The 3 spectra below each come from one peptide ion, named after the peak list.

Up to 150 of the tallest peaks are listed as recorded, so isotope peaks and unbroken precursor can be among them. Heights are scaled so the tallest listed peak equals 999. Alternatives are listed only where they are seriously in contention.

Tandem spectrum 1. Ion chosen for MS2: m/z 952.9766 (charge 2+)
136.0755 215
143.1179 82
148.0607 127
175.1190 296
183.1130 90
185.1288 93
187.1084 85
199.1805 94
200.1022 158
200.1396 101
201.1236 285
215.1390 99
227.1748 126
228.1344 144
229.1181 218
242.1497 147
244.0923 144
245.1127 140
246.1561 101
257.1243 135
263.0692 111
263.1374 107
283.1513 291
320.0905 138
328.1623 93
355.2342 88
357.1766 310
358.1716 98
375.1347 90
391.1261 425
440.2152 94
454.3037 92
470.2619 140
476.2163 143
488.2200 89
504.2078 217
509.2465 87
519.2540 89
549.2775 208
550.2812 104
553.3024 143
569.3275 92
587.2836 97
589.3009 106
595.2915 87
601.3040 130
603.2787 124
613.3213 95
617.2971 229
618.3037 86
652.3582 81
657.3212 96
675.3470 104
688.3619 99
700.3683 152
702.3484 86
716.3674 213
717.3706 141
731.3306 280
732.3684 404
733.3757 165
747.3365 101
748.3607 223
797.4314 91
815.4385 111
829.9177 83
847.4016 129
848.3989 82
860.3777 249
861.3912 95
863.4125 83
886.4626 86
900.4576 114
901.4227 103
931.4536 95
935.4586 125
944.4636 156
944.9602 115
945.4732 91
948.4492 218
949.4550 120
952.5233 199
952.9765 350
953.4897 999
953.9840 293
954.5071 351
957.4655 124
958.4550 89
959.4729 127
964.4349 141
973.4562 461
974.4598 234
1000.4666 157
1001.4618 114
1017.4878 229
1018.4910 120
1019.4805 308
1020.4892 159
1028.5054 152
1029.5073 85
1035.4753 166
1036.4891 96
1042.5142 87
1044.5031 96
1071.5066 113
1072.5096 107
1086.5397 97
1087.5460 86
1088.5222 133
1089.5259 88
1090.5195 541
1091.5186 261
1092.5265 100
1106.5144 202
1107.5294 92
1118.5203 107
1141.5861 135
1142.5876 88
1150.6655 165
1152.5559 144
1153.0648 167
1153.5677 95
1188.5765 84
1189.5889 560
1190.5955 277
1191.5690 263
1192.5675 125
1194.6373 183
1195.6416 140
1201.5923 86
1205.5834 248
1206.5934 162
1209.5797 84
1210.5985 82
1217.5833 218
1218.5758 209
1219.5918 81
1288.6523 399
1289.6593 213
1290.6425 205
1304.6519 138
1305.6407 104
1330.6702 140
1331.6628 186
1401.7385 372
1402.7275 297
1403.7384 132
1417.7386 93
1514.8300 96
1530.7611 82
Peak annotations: 675.3470 = y6; 732.3684 = y7 +G; 847.4016 = y8 +D; 948.4492 = y9 +T; 1019.4805 = y10 +A; 1090.5195 = y11 +A; 1189.5889 = y12 +V; 595.2915 = y12 2+; 1288.6523 = y13 +V; 1401.7385 = y14 +L; 1514.8300 = y15 +I; 263.0692 = b2 +M[+15.9949]D; 320.0905 = b3 +G; 391.1261 = b4 +A; 504.2078 = b5 +I; 617.2971 = b6 +L; 716.3674 = b7 +V; 815.4385 = b8 +V; 886.4626 = b9 +A; 587.2836 = y5-NH3; 440.2152 = b5-CH4SO; 797.4314 = b8-H2O; 476.2163 = a5; 589.3009 = a6; 944.4636 = parent-NH3 2+; 952.9765 = parent 2+; 242.1497 = int. GAI; 244.0923 = int. DGA; 355.2342 = int. GAIL; 357.1766 = int. DGAI; 375.1347 = int. DGAM; 618.3037 = b6 M+1; 717.3706 = b7 M+1; 733.3757 = y7 M+1; 848.3989 = y8 M+1; 944.9602 = parent-NH3 2+ M+1; 949.4550 = y9 M+1; 1020.4892 = y10 M+1; 1091.5186 = y11 M+1; 1092.5265 = y11 M+2; 1190.5955 = y12 M+1; 1289.6593 = y13 M+1
What it could be:
  M[+15.9949]DGAILVVAATDGAMPQTK [0.99]
Modifications: oxidation on M1; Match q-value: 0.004; Cleavage: one end was not made by the enzyme

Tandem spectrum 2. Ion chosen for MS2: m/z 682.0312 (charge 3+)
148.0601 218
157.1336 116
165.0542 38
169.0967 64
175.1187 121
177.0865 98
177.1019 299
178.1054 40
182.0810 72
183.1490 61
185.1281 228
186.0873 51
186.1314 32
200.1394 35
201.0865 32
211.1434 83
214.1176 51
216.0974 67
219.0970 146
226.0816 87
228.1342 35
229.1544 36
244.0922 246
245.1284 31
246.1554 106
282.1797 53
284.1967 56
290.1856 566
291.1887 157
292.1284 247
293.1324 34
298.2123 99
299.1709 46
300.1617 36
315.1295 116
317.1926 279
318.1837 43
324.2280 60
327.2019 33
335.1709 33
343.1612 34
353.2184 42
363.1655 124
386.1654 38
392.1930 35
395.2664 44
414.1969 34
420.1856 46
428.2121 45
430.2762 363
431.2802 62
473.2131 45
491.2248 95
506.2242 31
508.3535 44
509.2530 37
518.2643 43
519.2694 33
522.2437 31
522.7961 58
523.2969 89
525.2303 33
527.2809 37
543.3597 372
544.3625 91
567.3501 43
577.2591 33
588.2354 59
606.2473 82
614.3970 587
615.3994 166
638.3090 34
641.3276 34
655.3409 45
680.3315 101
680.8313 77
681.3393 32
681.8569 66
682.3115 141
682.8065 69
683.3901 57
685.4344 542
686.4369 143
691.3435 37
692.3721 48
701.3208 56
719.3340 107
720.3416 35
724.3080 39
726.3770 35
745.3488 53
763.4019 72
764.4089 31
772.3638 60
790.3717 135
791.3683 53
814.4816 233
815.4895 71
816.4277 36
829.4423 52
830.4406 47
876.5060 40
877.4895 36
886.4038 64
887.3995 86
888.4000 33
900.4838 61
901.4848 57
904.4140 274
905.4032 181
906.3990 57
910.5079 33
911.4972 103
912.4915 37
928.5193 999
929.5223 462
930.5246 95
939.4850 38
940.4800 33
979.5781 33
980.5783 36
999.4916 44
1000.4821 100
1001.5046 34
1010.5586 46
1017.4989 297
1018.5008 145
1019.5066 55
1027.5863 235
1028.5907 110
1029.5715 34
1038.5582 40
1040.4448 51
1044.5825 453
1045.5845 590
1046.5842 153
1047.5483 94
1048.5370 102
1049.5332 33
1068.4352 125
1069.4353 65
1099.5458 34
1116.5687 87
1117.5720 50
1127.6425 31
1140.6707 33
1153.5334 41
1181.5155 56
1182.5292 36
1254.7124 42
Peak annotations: 175.1187 = y1 +R; 246.1554 = y2 +A; 317.1926 = y3 +A; 430.2762 = y4 +L; 543.3597 = y5 +L; 614.3970 = y6 +A; 685.4344 = y7 +A; 814.4816 = y8 +E; 928.5193 = y9 +N; 1027.5863 = y10 +V; 1140.6707 = y11 +L; 1254.7124 = y12 +N; 292.1284 = b3 +SGF; 363.1655 = b4 +A; 420.1856 = b5 +G; 491.2248 = b6 +A; 606.2473 = b7 +D; 719.3340 = b8 +L; 790.3717 = b9 +A; 904.4140 = b10 +N; 1017.4989 = b11 +L; 1116.5687 = b12 +V; 910.5079 = y9-H2O; 911.4972 = y9-NH3; 1010.5586 = y10-NH3; 473.2131 = b6-H2O; 588.2354 = b7-H2O; 701.3208 = b8-H2O; 772.3638 = b9-H2O; 886.4038 = b10-H2O; 999.4916 = b11-H2O; 1099.5458 = b12-NH3; 335.1709 = a4; 392.1930 = a5; 691.3435 = a8; 157.1336 = int. LA-CO; 185.1281 = int. LA; 186.0873 = int. AN; 200.1394 = int. NL-CO; 201.0865 = int. EA; 214.1176 = int. VN; 216.0974 = int. NE-CO; 226.0816 = int. NE-H2O; 228.1342 = int. NL; 244.0922 = int. NE; 298.2123 = int. ALL; 299.1709 = int. LAN; 315.1295 = int. NEA; 327.2019 = int. NLV; 343.1612 = int. VNE; 386.1654 = int. NEAA; 414.1969 = int. DLAN; 186.1314 = int. LA M+1; 293.1324 = b3 M+1; 431.2802 = y4 M+1; 544.3625 = y5 M+1; 615.3994 = y6 M+1; 686.4369 = y7 M+1; 720.3416 = b8 M+1; 791.3683 = b9 M+1; 815.4895 = y8 M+1; 929.5223 = y9 M+1; 930.5246 = y9 M+2; 1018.5008 = b11 M+1; 1019.5066 = b11 M+2; 1028.5907 = y10 M+1; 1117.5720 = b12 M+1
What it could be:
  SGFAGADLANLVNEAALLAAR [0.99]
Modifications: none; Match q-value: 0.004; Cleavage: one end was not made by the enzyme

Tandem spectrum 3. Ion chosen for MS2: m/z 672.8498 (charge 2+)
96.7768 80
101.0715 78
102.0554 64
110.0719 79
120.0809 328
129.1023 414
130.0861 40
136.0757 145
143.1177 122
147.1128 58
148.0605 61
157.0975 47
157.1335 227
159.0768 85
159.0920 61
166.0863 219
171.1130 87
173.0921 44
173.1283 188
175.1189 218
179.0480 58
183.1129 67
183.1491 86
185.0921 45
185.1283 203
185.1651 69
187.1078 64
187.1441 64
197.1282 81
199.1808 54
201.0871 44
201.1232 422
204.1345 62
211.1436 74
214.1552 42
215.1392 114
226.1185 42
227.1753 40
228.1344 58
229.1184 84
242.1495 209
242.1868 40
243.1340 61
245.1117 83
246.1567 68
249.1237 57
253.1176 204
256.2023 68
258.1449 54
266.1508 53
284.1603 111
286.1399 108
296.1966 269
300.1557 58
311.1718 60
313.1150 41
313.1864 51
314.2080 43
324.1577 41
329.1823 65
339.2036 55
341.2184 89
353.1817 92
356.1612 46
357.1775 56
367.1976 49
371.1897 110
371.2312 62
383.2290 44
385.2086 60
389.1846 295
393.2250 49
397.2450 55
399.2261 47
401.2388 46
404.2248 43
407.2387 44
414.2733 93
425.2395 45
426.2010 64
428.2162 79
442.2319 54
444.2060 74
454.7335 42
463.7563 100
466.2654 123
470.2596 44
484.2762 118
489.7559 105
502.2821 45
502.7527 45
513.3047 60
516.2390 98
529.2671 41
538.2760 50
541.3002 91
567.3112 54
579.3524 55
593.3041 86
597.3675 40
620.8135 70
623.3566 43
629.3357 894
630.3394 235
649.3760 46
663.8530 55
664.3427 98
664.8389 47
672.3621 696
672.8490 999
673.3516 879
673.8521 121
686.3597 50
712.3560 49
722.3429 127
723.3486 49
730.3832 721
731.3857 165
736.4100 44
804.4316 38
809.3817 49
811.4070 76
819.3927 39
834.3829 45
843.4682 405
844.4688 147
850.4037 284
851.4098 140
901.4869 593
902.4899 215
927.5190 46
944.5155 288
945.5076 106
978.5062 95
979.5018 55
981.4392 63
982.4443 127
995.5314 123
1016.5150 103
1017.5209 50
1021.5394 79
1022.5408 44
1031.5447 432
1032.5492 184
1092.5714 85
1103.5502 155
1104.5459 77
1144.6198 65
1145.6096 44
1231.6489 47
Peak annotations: 166.0863 = y1 +F; 253.1176 = y2 +S; 324.1577 = y3 +A; 804.4316 = y7; 901.4869 = y8 +P; 1016.5150 = y9 +D; 1103.5502 = y10 +S; 242.1495 = b3 +AGL; 329.1823 = b4 +S; 444.2060 = b5 +D; 811.4070 = b8 +PNR; 454.7335 = b9 2+ +P; 1021.5394 = b10 +I; 1092.5714 = b11 +A; 311.1718 = b4-H2O; 426.2010 = b5-H2O; 538.2760 = b11-NH3 2+; 101.0715 = a2; 214.1552 = a3; 664.3427 = parent-NH3 2+; 672.8490 = parent 2+; 120.0809 = Imm-F; 664.8389 = parent-NH3 2+ M+1; 673.3516 = parent 2+ M+1; 673.8521 = parent 2+ M+2; 902.4899 = y8 M+1; 1017.5209 = y9 M+1; 1022.5408 = b10 M+1; 1104.5459 = y10 M+1
What it could be:
  AGLSDPNRPIASF [0.99]
Modifications: none; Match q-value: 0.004; Cleavage: one end was not made by the enzyme

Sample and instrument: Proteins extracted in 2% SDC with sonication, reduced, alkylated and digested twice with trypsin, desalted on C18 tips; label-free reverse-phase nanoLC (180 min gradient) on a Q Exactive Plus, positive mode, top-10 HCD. Recorded for this sample: organism: Synechococcus; treatment: cyanophage infection. The proteins had been digested by trypsin. For these spectra the fragmentation method was HCD.